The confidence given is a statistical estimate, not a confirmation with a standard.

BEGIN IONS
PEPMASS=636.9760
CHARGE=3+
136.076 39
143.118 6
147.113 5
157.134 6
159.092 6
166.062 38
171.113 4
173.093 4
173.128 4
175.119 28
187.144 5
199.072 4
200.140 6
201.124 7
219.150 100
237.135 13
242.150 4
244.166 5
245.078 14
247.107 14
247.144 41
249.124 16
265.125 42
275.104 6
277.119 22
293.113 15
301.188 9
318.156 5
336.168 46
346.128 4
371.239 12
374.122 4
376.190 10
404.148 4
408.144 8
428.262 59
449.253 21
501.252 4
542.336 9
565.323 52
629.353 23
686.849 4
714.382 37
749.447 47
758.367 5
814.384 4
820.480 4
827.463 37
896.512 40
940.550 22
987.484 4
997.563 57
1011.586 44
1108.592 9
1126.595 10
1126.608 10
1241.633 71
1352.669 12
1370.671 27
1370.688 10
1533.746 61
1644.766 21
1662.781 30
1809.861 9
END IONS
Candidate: VFEYEDETFLAHGPVR
Reliability: firm, 99%
Modifications: none; Bond coverage: 13 of 15; Source protein: Formate hydrogenlyase transcriptional activator FlhA (flhA, A0A7H8UGS8); Position in protein: 70-85; Protein's organism: Enterobacter cloacae; Precursor neutral mass: 1907.906 Da; Residues the ladder does not order: L10-A11, P14-V15
Fragment annotation: Imm-Y (136.076) | y1 (175.119) | a2 (219.150) | int ED (245.078) | b2 (247.144) | int TF (249.124) | int EY-H2O (275.104) | int FE (277.119) | int EY (293.113) | int DET (346.128) | y3 (371.239) | int EDE (374.122) | b3 (376.190) | int YED (408.144) | y4 (428.262) | y5 (565.323) | y7 (749.447) | y13-H2O++ (758.367) | y8 (896.512) | y9 (997.563) | y10-H2O (1108.592) | y10 (1126.595) | y11 (1241.633) | y12-H2O (1352.669) | y12 (1370.671) | y13 (1533.746) | y14-H2O (1644.766) | y14 (1662.781) | y15 (1809.861)

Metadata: The sample was taken from Enterobacter cloacae. Conditions of this sample: strain: ATCC 23355; material: cell lysate; extract: streptavidin enrichment of click-labelled proteins. Peptides were produced with trypsin as the protease. MS used: Q Exactive Plus. Processing: isotope clusters collapsed and converted to charge 1; other peaks left as measured.